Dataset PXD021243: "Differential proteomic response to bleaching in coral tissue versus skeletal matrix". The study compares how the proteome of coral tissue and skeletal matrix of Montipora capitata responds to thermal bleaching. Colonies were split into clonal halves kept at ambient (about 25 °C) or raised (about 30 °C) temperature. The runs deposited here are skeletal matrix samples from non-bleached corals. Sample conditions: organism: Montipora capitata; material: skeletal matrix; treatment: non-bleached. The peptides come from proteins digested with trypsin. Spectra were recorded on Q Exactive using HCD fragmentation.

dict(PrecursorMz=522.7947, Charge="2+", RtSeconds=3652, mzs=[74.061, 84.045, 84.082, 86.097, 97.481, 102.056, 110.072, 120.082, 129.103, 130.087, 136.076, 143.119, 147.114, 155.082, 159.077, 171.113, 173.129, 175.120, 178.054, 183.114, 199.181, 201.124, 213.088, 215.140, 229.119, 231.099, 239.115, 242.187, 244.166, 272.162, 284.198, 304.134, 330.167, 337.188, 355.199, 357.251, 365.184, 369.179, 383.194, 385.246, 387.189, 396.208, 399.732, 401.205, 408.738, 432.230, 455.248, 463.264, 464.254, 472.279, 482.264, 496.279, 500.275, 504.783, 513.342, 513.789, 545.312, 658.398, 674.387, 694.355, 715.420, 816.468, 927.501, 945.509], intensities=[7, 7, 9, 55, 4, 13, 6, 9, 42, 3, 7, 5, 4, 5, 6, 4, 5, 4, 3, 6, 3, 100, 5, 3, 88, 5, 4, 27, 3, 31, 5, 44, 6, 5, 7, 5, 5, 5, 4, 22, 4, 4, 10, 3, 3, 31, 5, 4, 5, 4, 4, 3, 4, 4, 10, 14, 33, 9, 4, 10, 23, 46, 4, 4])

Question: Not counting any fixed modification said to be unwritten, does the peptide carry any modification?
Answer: No modifications to list.

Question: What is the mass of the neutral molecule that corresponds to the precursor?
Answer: A neutral mass of 1043.575 Da follows from (m/z − 1.00728) × 2.

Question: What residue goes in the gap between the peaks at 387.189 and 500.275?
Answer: gap=113.086; residue=leucine or isoleucine (L/I); residue mass=113.084

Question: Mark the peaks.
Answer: 304.134 y3 +PGM | 432.230 y4 +K | 545.312 y5 +I | 658.398 y6 +I | 715.420 y7 +G | 816.468 y8 +T | 408.738 y8²⁺ | 945.509 y9 +E | 229.119 b2 +VE | 330.167 b3 +T | 387.189 b4 +G | 500.275 b5 +I | 399.732 y8-H2O²⁺ | 927.501 y9-H2O | 464.254 y9-H2O²⁺ | 369.179 b4-H2O | 482.264 b5-H2O | 201.124 a2 | 472.279 a5 | 513.789 p-H2O²⁺ | 143.119 int. GI-CO | 155.082 int. PG | 159.077 int. TG | 171.113 int. GI | 213.088 int. ET-H2O | 231.099 int. ET | 242.187 int. IK | 272.162 int. TGI | 284.198 int. GII | 385.246 int. TGII | 401.205 int. ETGI | 74.061 immonium T | 84.045 immonium E-H2O | 84.082 immonium K-NH3 | 86.097 immonium L/I | 102.056 immonium E

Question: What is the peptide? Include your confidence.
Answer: {"VETGIIKPGM": "85%", "VETGILKPGM": "10%"}

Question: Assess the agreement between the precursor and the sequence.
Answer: The theoretical value, m/z 522.7915, yields a relative error of +6.1 ppm.

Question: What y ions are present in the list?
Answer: y3, y4, y5, y6, y7, y8 and y9.

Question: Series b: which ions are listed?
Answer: b2, b3, b4 and b5.

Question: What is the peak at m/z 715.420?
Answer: m/z 715.420 is due to y7, that is, the last 7 residues (GIIKPGM), charge 1+.